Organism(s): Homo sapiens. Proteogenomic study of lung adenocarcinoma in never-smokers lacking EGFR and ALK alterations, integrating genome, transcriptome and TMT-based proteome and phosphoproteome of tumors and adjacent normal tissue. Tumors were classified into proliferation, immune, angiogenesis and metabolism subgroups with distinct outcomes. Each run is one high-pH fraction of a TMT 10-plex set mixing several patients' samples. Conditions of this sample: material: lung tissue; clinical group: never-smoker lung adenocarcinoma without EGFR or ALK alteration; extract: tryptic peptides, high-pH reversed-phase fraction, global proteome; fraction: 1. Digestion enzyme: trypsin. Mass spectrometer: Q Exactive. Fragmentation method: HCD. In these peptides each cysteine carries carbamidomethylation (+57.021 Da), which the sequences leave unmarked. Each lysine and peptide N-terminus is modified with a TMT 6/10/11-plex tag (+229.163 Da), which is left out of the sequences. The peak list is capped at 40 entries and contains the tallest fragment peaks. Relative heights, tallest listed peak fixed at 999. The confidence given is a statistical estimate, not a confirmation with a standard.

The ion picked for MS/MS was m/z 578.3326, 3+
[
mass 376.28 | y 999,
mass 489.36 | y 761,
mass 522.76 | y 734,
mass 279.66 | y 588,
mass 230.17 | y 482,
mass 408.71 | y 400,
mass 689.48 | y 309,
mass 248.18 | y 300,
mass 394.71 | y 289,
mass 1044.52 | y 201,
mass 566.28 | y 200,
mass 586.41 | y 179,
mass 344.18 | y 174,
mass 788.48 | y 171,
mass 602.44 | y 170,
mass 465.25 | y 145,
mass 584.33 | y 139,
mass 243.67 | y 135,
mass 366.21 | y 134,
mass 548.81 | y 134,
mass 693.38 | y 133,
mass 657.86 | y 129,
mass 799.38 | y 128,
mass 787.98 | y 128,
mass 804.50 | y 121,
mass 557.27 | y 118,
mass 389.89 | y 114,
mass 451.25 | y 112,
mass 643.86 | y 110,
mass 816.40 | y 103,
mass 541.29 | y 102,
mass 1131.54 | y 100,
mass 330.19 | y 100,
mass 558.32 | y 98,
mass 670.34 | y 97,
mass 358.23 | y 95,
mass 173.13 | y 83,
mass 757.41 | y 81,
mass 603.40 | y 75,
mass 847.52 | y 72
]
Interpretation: RGDEELDSLIK, near certain, 99%
Modifications: only the fixed ones
Molecular formula: C69[13C]8H131N17[15N]2O25
Precursor error: -0.7 ppm
Explained intensity: 69%
Backbone bonds with an ion: 8 of 10
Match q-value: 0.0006
Neutral mass: 1731.976 Da
Cleavage: one end was not made by the enzyme
Ions assigned:
mz,ion
230.17,intact tag
279.66,b3(2+)
344.18,b4(2+)
376.28,y1
408.71,b5(2+)
465.25,b6(2+)
489.36,y2
522.76,b7(2+)
541.29,b3-NH3
557.27,b8-H2O(2+)
558.32,b3
566.28,b8(2+)
602.44,y3
670.34,b4-NH3
689.48,y4
799.38,b5-NH3
804.50,y5
816.40,b5
1044.52,b7
1131.54,b8